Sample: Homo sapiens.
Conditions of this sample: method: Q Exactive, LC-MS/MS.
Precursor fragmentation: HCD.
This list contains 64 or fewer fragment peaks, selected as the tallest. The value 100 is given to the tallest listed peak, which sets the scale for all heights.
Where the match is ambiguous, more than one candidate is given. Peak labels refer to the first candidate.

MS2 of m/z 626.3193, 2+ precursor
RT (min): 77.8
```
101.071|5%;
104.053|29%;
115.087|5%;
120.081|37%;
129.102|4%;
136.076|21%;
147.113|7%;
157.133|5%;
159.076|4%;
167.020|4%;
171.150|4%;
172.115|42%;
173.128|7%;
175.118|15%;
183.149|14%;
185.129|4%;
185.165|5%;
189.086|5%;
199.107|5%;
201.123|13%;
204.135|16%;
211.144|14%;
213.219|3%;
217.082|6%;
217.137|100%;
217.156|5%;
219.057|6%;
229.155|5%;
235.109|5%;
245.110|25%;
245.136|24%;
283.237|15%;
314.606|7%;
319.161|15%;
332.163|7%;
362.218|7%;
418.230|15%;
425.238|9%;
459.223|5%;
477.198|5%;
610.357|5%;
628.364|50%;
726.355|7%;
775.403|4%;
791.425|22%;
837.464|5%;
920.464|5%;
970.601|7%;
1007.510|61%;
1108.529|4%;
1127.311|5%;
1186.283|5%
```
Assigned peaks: 104.053 = M immonium, 129.102 = y1-H2O, 136.076 = Y immonium, 147.113 = y1, 173.128 = int LS-CO, 183.149 = int PI-CO, 189.086 = int SE-CO, 201.123 = int LS, 204.135 = y2, 211.144 = int PI, 217.082 = int SE, 217.137 = a2, 245.136 = b2, 319.161 = y3, 332.163 = b3, 418.230 = y4, 425.238 = int PIVD, 477.198 = int SEYP, 610.357 = y6-H2O, 628.364 = y6, 791.425 = y7, 920.464 = y8, 1007.510 = y9
Proposed sequence: MLSEYPIVDGK
Reliability: 0.99
Mods: none; Calculated monoisotopic mass: 1250.6217 Da; Precursor error: +1.9 ppm; Explained intensity: 64%; From protein: Hydroxymethylglutaryl-CoA synthase, cytoplasmic (HMGCS1, Q01581); Protein positions: 209-219; Observed mass: 1250.624 Da